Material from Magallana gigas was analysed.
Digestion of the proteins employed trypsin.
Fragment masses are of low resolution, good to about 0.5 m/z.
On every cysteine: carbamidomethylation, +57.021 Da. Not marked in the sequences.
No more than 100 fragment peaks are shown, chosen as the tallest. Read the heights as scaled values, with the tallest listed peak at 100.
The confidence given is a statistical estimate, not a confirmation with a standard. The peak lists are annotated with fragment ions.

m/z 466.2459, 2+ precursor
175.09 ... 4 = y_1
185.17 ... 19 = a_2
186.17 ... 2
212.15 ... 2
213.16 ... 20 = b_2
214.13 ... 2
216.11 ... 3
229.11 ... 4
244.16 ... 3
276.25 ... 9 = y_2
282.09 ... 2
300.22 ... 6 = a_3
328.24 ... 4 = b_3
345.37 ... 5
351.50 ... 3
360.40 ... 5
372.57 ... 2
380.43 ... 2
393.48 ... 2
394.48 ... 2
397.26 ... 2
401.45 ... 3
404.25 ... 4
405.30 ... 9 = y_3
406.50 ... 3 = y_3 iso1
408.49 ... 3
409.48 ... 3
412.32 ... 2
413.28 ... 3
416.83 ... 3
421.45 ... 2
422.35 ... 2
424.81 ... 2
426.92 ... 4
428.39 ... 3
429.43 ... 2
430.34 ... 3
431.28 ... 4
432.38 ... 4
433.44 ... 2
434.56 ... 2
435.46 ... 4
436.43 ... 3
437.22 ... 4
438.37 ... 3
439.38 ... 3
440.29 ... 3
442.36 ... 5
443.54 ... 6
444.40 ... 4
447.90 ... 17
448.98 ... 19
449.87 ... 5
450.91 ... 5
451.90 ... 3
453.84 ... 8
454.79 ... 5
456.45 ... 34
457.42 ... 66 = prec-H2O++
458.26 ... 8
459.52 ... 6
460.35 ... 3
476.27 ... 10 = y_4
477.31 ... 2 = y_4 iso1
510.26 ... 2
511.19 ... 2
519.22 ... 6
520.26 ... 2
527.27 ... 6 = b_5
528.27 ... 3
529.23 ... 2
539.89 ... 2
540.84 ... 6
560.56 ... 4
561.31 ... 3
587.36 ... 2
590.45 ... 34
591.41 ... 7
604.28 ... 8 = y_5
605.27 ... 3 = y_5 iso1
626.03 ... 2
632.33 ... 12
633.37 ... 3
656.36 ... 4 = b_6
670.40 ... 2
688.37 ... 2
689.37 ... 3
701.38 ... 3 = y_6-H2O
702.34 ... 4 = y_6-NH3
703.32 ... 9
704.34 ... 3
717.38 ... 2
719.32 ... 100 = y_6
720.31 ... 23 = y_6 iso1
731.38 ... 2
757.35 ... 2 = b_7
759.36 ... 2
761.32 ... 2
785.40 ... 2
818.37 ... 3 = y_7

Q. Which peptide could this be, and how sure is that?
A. LVDQAETR, 99%

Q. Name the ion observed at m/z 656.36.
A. Assignment for m/z 656.36: b_6, i.e. the first 6 residues (LVDQAE), charge 1+.

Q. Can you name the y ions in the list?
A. y1, y2, y3, y4, y5, y6 and y7.

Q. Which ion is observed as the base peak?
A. The ion y_6 gives the peak at m/z 719.32; it corresponds to the last 6 residues (DQAETR), charge 1+.

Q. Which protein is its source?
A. Neural-cadherin (CGI_10014372, K1Q7G7), residues 1850 to 1857; it is shared, with other genes numbering 2.